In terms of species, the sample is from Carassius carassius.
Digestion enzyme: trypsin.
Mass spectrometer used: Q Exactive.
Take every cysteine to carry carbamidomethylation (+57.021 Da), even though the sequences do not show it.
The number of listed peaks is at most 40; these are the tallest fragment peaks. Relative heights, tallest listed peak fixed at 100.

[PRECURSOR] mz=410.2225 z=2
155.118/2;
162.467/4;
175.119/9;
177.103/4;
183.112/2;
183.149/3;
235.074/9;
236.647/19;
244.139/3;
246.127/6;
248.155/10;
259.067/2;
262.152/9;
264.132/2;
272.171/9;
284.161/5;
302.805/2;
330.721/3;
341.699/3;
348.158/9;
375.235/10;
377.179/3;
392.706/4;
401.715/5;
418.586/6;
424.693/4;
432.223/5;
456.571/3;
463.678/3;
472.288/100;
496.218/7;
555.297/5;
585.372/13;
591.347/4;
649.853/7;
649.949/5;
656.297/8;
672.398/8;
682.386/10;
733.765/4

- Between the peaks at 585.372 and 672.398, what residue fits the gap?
  With a residue mass of 87.032, serine (S) matches the gap of 87.026.

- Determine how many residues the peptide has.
  A total of 7 residues.

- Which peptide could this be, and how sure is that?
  {"M[Oxidation]SLPLSR": "secure"}

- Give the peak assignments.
  175.119 [y1 +R], 262.152 [y2 +S], 375.235 [y3 +L], 472.288 [y4 +P], 236.647 [y4++], 585.372 [y5 +L], 672.398 [y6 +S], 235.074 [b2 +M[Oxidation]S], 348.158 [b3 +L], 244.139 [y2-H2O], 284.161 [b3-CH4SO], 401.715 [p-NH3++]

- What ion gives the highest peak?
  m/z 472.288 is due to y4, that is, the last 4 residues (PLSR), charge 1+.

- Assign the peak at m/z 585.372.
  The annotation at m/z 585.372 is y5, which stands for the last 5 residues (LPLSR), charge 1+.

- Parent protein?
  Glucose-6-phosphate 1-dehydrogenase (LOC113092992, A0A6P6P0K1, Carassius auratus), residues 22 to 28; it is shared, with other genes numbering 1.

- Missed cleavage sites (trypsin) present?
  Missed sites: 0.